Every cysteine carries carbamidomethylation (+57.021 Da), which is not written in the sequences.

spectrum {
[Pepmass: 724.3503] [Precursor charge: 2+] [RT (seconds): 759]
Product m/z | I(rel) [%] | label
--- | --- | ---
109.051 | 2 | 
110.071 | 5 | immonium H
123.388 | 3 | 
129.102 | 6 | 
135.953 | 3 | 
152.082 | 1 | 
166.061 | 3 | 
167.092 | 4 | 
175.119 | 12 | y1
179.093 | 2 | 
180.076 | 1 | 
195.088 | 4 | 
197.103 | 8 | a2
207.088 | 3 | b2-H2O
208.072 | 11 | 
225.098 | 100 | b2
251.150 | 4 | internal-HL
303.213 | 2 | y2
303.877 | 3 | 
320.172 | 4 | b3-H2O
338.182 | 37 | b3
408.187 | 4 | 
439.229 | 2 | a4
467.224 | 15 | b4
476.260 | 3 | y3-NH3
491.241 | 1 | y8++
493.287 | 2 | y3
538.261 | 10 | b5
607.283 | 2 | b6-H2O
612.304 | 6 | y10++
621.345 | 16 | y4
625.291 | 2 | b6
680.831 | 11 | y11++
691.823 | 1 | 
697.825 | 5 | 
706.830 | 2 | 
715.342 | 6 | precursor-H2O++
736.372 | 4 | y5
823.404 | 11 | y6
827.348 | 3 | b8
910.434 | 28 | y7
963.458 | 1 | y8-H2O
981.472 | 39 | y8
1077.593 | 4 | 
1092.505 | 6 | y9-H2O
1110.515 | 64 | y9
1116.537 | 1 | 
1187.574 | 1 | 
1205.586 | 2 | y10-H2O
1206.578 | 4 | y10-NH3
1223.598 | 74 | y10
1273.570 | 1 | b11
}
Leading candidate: SHLEASSDQW[Trp->Kynurenin]KR, fairly confident
PTMs: oxidation to kynurenine on W10 | Molecular formula: C60H94N20O22 | Theoretical neutral mass: 1446.6852 Da | Mass error: +0.6 ppm | Matched intensity: 89% | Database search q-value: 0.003 | Neutral mass: 1446.686 Da | Order not fixed by the main ion series: none

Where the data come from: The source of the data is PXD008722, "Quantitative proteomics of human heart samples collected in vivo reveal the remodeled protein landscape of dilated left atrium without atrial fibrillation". Species sampled: Homo sapiens. Conditions of this sample: material: right atrium biopsy; clinical group: mitral valve regurgitation; fraction: 11. Protein digestion was performed with trypsin. Run on Q Exactive, fragmented with HCD.